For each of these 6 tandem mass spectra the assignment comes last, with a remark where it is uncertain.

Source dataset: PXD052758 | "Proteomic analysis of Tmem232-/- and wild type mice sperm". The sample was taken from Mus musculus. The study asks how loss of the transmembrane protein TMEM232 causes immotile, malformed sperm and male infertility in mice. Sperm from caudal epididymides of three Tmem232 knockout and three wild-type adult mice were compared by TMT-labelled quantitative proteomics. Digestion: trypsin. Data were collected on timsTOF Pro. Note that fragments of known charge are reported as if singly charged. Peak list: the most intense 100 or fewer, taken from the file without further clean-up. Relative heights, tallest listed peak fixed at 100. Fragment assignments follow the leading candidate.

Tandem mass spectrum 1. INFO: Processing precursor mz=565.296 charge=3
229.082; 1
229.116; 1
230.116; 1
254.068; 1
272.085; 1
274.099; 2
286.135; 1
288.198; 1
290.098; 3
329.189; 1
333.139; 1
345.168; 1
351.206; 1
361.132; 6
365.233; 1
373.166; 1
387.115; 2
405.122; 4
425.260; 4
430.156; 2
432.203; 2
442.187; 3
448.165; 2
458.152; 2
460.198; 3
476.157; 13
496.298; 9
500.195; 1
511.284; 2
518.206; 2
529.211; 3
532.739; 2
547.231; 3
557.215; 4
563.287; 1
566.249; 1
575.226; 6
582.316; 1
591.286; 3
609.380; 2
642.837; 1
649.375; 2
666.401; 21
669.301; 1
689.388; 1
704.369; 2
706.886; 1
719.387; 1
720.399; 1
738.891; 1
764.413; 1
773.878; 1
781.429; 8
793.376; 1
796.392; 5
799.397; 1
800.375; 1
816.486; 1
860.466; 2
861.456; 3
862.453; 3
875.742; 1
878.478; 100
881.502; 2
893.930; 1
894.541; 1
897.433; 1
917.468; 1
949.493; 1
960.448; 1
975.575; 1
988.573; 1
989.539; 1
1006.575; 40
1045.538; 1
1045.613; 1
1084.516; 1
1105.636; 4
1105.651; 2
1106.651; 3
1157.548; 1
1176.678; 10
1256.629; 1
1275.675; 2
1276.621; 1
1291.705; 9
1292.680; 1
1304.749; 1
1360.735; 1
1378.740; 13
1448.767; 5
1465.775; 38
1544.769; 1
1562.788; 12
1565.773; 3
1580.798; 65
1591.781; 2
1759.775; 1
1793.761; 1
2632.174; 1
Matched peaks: b2 229.116 | int DSS-H2O 272.085 | y2 288.198 | int DSS 290.098 | int SSDA 361.132 | int DSSD 405.122 | y3 425.260 | y4 496.298 | b5-H2O 500.195 | b5 518.206 | b12-NH3++ 591.286 | y5 609.380 | y6-NH3 649.375 | y6 666.401 | y7 781.429 | y8-H2O 860.466 | y8-NH3 861.456 | y8-NH3 13C 862.453 | y8 878.478 | y9-H2O 988.573 | y9-NH3 989.539 | y9 1006.575 | y10 1105.651 | y11 1176.678 | y12 1291.705 | y13-H2O 1360.735 | y13 1378.740 | y14 1465.775 | y15-H2O 1562.788 | y15 1580.798
Shortlist:
* IDSSDAVKPDGIAHIR | confident, 99%
Calculated monoisotopic mass: 1692.8795 Da

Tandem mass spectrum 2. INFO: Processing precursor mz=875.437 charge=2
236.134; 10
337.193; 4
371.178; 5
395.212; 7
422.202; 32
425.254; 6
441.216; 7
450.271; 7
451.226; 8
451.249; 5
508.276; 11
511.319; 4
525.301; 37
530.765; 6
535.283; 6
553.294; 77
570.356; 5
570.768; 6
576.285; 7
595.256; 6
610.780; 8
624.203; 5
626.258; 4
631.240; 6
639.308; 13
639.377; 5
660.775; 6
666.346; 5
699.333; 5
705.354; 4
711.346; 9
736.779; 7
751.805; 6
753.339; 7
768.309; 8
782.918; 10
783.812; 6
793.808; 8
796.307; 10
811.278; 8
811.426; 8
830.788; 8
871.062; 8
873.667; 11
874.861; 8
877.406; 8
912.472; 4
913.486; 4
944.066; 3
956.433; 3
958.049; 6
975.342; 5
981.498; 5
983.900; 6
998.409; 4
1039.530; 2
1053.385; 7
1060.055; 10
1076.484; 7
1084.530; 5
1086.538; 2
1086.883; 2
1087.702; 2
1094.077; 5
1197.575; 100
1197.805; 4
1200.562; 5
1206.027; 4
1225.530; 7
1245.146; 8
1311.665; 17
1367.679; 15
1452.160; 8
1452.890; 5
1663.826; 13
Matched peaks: b5-H2O 422.202 | y5 511.319 | a6 525.301 | b6-H2O 535.283 | b6 553.294 | y7 639.377 | b7 666.346 | b8-H2O 705.354 | y10 912.472 | y12 1084.530 | y13 1197.575 | y15 1367.679
Shortlist:
* EGPVGIP[Oxidation]GDSGEAGPIGPK | possible, 40%

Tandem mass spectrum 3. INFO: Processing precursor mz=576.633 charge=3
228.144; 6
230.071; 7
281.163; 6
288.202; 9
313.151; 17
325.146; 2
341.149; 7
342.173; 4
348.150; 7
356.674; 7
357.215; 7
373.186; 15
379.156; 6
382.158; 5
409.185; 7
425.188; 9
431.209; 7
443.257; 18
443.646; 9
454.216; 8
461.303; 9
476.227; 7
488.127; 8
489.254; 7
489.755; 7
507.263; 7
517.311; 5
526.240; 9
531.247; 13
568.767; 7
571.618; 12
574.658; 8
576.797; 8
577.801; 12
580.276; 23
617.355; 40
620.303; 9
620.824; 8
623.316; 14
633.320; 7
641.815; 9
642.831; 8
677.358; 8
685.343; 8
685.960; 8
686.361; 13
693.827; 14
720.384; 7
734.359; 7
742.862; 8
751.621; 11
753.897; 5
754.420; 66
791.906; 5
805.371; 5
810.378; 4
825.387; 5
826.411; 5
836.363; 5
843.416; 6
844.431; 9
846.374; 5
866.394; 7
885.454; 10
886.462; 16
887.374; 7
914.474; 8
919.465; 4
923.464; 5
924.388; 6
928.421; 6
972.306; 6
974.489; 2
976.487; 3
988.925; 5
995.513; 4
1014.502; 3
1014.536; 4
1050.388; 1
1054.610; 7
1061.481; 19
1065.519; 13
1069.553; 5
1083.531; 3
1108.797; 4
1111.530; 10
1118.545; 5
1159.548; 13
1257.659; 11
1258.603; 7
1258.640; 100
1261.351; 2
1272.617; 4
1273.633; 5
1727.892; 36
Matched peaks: y2 288.202 | b3-NH3 341.149 | y8++ 507.263 | y5 617.355 | y11-NH3++ 677.358 | y12-NH3++ 734.359 | y6 754.420 | b7-NH3 826.411 | y7 885.454 | b8 974.489 | y8-H2O 995.513 | a9 1083.531 | b9 1111.530 | y10 1257.659 | p 1727.892
Shortlist:
* KN[Deamidated]NIPFQMHTVELR | possible, 50%
* KNN[Deamidated]IPFQMHTVELR | unlikely, 30%
* KNNIPFQ[Deamidated]MHTVELR | unlikely, 5%

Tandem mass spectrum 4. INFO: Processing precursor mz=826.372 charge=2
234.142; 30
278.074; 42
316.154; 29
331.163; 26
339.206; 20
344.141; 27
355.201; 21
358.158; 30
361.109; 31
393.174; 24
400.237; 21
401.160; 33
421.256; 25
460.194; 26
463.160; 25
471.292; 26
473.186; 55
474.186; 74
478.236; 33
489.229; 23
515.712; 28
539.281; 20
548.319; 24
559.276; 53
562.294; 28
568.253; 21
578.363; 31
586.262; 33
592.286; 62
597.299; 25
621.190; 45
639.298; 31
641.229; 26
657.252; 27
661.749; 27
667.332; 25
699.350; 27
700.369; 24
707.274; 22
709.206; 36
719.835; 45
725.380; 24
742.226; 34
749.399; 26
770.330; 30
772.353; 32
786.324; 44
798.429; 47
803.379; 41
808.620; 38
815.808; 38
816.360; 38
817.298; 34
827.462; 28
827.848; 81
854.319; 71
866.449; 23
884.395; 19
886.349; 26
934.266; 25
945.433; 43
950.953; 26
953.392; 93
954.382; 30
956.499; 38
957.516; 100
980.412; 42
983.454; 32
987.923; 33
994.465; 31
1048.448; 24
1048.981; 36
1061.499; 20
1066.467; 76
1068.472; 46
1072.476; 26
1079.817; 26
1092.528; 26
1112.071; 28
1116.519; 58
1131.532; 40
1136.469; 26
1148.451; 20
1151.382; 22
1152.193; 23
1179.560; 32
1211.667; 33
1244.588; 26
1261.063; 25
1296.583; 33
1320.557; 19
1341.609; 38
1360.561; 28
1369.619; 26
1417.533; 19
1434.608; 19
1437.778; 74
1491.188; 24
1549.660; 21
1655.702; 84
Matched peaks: y2 234.142 | y3-H2O 331.163 | b3 358.158 | y4-NH3 460.194 | b4 473.186 | b5-H2O 568.253 | b5 586.262 | b6 699.350 | y6 707.274 | b7 798.429 | y7 854.319 | y8 953.392 | y9-H2O 1048.448 | y9 1066.467 | y10 1179.560
Shortlist:
* LEDDILVM[Oxidation]DDQN[Deamidated]SK | probable, 90%
* LEDDILVM[Oxidation]DDQ[Deamidated]NSK | unlikely, 10%
Calculated monoisotopic mass: 1650.7294 Da

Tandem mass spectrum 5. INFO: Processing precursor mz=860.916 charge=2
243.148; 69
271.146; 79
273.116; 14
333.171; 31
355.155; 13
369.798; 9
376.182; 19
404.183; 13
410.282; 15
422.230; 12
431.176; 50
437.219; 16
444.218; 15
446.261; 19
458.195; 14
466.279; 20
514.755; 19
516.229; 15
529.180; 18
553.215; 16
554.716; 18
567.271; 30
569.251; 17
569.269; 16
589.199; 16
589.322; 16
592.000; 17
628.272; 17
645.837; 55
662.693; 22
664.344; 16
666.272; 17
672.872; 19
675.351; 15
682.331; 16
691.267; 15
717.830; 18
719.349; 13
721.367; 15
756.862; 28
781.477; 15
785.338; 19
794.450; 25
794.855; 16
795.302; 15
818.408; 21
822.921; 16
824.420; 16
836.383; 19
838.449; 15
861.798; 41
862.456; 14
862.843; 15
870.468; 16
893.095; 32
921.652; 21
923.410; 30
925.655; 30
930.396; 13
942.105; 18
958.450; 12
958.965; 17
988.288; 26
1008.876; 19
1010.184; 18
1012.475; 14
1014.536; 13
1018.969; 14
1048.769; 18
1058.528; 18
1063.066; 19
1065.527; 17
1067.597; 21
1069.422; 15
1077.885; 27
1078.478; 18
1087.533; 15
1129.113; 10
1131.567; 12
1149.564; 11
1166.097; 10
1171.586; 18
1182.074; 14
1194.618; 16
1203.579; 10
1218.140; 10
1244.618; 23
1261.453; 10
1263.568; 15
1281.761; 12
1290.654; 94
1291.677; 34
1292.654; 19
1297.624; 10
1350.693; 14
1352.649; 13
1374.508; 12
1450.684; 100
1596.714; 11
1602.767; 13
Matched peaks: a2 243.148 | b2 271.146 | y3 333.171 | b3 431.176 | y4 446.261 | y11++ 645.837 | b6 785.338 | y9 1065.527 | y11 1290.654 | y12 1450.684
Shortlist:
* [Delta:H(2)C(2)]-LMC[Carbamidomethyl]PQEIVDYIADK | possible, 40%

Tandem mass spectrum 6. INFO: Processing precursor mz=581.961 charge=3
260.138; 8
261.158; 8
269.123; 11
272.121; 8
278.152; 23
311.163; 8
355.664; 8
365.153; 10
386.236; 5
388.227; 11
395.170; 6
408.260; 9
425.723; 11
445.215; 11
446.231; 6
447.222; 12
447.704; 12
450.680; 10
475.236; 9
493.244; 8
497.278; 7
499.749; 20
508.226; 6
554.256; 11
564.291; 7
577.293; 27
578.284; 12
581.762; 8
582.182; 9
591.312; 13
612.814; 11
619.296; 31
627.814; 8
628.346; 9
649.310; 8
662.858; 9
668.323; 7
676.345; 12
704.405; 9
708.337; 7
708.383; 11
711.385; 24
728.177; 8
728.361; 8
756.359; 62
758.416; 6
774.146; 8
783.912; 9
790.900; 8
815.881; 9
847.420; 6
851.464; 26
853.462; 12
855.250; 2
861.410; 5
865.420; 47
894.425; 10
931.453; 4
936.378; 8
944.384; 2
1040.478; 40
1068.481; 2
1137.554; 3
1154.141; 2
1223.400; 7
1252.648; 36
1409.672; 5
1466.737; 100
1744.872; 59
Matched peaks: int FL 261.158 | y2 278.152 | b8++ 577.293 | y5 591.312 | b4 619.296 | b10++ 676.345 | y6 704.405 | a5 728.361 | b5 756.359 | y7 851.464 | b7 1040.478 | b9 1252.648 | b11 1466.737
Shortlist:
* FREWHHFLVVN[Deamidated]MK | confident, 99%
Calculated monoisotopic mass: 1742.8715 Da